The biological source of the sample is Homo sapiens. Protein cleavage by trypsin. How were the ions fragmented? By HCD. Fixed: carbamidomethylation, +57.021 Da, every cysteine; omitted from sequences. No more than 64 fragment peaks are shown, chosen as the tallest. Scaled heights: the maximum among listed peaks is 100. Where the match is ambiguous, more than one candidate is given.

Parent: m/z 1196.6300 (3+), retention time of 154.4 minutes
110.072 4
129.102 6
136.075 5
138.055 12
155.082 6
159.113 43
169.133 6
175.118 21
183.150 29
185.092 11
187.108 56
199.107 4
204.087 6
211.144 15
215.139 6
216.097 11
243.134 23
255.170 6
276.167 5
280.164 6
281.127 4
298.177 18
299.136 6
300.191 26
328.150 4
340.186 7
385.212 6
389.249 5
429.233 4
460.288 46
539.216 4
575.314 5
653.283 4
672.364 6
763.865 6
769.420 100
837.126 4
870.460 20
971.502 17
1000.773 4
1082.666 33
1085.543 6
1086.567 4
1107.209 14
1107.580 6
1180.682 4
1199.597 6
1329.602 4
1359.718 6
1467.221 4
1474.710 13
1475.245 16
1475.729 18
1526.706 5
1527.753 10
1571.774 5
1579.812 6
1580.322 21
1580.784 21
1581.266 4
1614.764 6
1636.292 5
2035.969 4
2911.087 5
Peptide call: SVIEPLPVTPTRDVATSPISPTENNTTPPDALTR selected as M+1
Estimated confidence: fairly confident
Modified residues: none
Bond coverage: 15 of 33
Protein: Serine/threonine-protein kinase PAK 1 (PAK1, Q13153)
Position in protein: 204-237
Assignments: 769.420 -> y7 | 187.108 -> b2 | 460.288 -> y4 | 159.113 -> a2 | 183.150 -> int PL-CO | 300.191 -> b3 | 243.134 -> int IE | 175.118 -> y1 | 1580.322 -> y30^2+ 13C | 870.460 -> y8 | 298.177 -> int PVT | 971.502 -> y9 | 211.144 -> int PL | 185.092 -> int SP | 216.097 -> int NT | 340.186 -> int IEP | 280.164 -> int PVT-H2O | 763.865 -> y14^2+ | 385.212 -> y7^2+ | 1085.543 -> y10 | 1579.812 -> y30^2+ | 1199.597 -> y11 | 672.364 -> y6 | 215.139 -> int LT | 276.167 -> y2 | 575.314 -> y5 | 389.249 -> y3 | 429.233 -> b4 | 199.107 -> int TP | 328.150 -> int PTE